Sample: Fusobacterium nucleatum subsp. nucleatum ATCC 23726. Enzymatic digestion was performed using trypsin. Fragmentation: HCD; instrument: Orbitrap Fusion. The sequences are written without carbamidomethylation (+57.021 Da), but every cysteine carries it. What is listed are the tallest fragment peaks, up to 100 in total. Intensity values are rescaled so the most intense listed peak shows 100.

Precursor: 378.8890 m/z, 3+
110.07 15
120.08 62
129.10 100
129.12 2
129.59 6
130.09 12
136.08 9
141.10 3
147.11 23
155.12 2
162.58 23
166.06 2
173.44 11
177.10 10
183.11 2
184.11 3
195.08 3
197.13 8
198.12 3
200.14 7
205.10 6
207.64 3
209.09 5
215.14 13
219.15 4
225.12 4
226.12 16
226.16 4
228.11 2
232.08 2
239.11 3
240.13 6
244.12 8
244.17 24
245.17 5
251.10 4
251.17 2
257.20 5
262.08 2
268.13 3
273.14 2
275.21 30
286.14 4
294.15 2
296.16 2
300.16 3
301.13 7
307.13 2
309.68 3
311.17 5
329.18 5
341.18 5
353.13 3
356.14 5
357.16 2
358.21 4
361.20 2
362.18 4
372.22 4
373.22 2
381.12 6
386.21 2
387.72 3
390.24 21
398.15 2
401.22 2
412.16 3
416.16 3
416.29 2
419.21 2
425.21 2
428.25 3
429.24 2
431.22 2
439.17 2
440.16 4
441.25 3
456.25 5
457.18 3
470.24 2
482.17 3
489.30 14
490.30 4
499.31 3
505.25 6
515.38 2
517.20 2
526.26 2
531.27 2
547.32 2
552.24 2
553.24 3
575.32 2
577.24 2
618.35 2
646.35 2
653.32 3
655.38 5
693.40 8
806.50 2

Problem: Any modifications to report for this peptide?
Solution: None to report.

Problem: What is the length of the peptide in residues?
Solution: A total of 10 residues.

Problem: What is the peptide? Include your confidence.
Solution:
* AKELGFVDKK [confident]

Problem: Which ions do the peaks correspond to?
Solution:
147.11: y1
275.21: y2
390.24: y3
489.30: y4
693.40: y6
200.14: b2
329.18: b3
129.10: y1-H2O
130.09: y1-NH3
257.20: y2-H2O
129.59: y2-NH3(2+)
372.22: y3-H2O
309.68: y5-H2O(2+)
183.11: b2-NH3
311.17: b3-H2O
300.16: internal ELG
120.08: immonium F

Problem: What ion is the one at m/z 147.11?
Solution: m/z 147.11 is identified as y1, representing the last residue (K), charge 1+.

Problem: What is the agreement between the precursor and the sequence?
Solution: Error +0.6 ppm vs. calculated m/z 378.8888.